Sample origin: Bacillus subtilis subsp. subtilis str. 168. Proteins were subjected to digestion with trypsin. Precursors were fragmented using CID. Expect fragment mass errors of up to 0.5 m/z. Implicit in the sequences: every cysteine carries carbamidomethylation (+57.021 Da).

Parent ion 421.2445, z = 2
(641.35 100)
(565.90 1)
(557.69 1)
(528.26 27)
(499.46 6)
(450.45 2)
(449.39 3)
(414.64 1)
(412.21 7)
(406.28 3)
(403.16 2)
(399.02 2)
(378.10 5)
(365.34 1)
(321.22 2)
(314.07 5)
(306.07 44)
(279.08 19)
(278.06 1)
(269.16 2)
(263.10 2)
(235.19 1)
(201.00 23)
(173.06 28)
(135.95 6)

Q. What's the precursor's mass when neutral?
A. Result 840.474 Da; calc: (m/z − 1.00728) × 2.

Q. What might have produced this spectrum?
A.
1) SLIYFAK 99%

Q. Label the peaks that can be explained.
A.
528.26	y(4)
641.35	y(5)
321.22	y(5)^2
201.00	b(2)
314.07	b(3)
173.06	a(2)
449.39	a(4)
412.21	p-H2O^2
135.95	imm Y

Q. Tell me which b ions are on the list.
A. b2 and b3.

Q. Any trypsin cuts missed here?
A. Zero.

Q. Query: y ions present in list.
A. y4 and y5.